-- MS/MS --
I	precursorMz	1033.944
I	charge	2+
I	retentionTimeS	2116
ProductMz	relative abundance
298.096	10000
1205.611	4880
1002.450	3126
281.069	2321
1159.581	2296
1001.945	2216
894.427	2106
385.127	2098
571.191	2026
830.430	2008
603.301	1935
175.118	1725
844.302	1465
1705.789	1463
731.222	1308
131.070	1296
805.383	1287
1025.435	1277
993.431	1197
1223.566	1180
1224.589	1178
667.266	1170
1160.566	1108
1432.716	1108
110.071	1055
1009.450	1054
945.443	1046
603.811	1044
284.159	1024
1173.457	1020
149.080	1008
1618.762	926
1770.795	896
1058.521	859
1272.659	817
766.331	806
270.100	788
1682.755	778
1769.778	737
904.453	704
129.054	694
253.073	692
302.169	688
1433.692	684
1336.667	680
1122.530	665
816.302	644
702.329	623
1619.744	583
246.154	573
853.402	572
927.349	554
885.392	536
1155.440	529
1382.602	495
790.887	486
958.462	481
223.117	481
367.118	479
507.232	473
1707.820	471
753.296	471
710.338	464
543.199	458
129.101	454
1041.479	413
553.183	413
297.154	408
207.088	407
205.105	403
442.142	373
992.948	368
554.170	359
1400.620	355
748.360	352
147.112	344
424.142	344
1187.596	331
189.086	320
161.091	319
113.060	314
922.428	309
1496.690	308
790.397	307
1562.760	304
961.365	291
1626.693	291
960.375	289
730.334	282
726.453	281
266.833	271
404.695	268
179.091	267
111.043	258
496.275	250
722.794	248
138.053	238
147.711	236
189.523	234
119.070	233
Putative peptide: C[Carbamidomethyl]HSGEC[Carbamidomethyl]ITLDKVC[Carbamidomethyl]NM[Oxidation]AR (almost certain, 99%)
Cleavages seen: 14 of 16 | Protein match: Low-density lipoprotein receptor (LDLR, P01130) | Location: 284-300 | Observed mass: 2065.873 Da
Annotated peaks:
y1	175.12
y2	246.15
y4	507.23
y5	667.27
y6	766.33
y7	894.43
y8	1009.45
y9	1122.53
y10	1223.57
y11	1336.67
y12	1496.69
y14	1682.76
y15	1769.78
y15^2	885.39
b2	298.10
b3	385.13
b4	442.14
b5	571.19
b6	731.22
b7	844.30
b10	1173.46
b12	1400.62
y6-CH4SO	702.33
y7-CH4SO	830.43
y10-CH4SO	1159.58
y11-CH4SO	1272.66
y14-CH4SO	1618.76
y15-CH4SO	1705.79
y15-CH4SO^2	853.40
b3-H2O	367.12
b4-H2O	424.14
b5-H2O	553.18
b8-H2O	927.35
b10-H2O	1155.44
b12-H2O	1382.60
a2	270.10
a5	543.20
a7	816.30
prec-CH4SO^2	1001.95
prec-NH3^2	1025.44
H immonium	110.07
prec-CH4SO^2 M+1	1002.45
y15 M+1	1770.80

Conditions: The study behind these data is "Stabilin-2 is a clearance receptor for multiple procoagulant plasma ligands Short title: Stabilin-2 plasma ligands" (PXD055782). This one is from Homo sapiens. Sample conditions: material: cultured cells incubated with human plasma; treatment: human plasma and biotin (TurboID proximity labeling); extract: streptavidin pull-down of biotinylated proteins. The peptides come from proteins digested with trypsin. MS instrument: Q Exactive | fragmentation: HCD.